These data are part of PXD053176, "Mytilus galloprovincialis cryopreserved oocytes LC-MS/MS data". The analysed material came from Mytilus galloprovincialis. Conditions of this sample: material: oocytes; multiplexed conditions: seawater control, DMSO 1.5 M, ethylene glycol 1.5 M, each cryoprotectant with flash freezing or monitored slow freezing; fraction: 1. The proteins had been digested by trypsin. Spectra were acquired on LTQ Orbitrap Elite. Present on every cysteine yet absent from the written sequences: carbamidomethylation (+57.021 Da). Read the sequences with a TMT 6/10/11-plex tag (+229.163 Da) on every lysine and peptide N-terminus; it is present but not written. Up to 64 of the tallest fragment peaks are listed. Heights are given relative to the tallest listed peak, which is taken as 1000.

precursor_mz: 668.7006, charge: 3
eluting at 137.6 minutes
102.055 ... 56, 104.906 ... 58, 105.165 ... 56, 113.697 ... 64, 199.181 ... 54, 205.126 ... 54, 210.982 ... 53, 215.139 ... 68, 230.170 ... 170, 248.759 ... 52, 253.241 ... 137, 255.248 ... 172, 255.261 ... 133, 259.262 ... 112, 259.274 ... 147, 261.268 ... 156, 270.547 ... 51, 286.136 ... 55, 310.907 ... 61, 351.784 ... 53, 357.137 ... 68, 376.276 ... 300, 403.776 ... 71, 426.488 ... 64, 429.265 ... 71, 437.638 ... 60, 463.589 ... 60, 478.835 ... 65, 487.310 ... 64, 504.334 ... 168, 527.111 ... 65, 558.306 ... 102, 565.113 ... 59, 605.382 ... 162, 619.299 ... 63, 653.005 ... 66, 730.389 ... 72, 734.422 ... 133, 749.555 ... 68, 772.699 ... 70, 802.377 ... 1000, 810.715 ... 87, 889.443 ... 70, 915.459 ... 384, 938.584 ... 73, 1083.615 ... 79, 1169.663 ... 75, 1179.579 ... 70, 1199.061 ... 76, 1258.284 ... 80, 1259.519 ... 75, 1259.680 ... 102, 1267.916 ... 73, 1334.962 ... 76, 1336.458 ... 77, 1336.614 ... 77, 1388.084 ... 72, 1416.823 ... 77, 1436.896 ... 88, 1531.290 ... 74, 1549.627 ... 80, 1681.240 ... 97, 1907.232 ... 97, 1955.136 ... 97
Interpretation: QAEEDLLELETQK
Confidence: almost certain, 99%
Modified residues: only the fixed ones | Chemical formula: C81[13C]8H148N18[15N]2O31 | Monoisotopic mass: 2003.0828 Da | Backbone bonds with an ion: 8 of 12 | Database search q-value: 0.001 | Source protein: Small ribosomal subunit protein mS26 (MGAL_10B042736, A0A8B6G6M6) | Position in protein: 124-136 | Taxon: Mytilus galloprovincialis | Measured neutral mass: 2003.080 Da
Ions assigned: immonium E = 102.055, whole tag = 230.170, y1 = 376.276, b2 = 429.265, y2-NH3 = 487.310, y2 = 504.334, b3 = 558.306, y3 = 605.382, y4 = 734.422, b5 = 802.377, b6 = 915.459